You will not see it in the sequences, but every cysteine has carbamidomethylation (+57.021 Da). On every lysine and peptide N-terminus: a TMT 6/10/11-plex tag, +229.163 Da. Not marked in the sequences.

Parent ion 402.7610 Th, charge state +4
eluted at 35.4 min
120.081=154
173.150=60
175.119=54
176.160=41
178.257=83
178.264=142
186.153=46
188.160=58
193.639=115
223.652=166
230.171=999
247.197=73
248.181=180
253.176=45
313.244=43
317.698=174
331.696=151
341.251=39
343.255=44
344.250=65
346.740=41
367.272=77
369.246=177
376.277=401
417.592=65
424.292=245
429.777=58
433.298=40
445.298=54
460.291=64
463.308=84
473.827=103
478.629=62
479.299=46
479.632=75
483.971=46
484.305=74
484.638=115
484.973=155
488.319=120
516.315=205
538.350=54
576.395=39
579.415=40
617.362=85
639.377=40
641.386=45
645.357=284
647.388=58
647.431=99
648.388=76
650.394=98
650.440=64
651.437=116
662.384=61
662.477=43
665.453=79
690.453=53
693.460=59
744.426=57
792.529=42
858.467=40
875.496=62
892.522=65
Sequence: RFEVNKK 99%
Modified residues: only the fixed ones
Monoisotopic mass: 1607.0127 Da
Precursor error: +1.3 ppm
Bonds covered: 6 of 6
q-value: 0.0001
Protein's organism: Cricetulus griseus
Precursor neutral mass: 1607.015 Da
Matched peaks: 120.081 (imm. F) | 193.639 (b1²⁺) | 230.171 (cleaved tag) | 331.696 (b3²⁺) | 367.272 (y2²⁺) | 376.277 (y1) | 424.292 (y3²⁺) | 473.827 (y4²⁺) | 516.315 (b2-NH3) | 538.350 (y5²⁺) | 645.357 (b3-NH3) | 662.384 (b3) | 744.426 (b4-NH3) | 858.467 (b5-NH3) | 875.496 (b5)

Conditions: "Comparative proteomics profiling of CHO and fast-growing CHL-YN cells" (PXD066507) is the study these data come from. Sample origin: Cricetulus griseus. The study compares the proteomes of antibody-producing Chinese hamster lung (CHL-YN) cells, antibody-producing CHO-K1 cells and Chinese hamster lung tissue. The aim is to find which features of the fast-growing CHL-YN host come from the tissue and which are unique to the cell line. Biological triplicates of each group were TMT10plex-labelled, pooled and fractionated into 24 fractions, so each run holds all groups. The sample: tmt channels: CHO-K1-IgG cells, CHL-YN-IgG cells, lung tissue (triplicates); fraction: 24. Cleaved with trypsin. The instrument was Orbitrap Fusion Lumos, and the fragmentation method was HCD.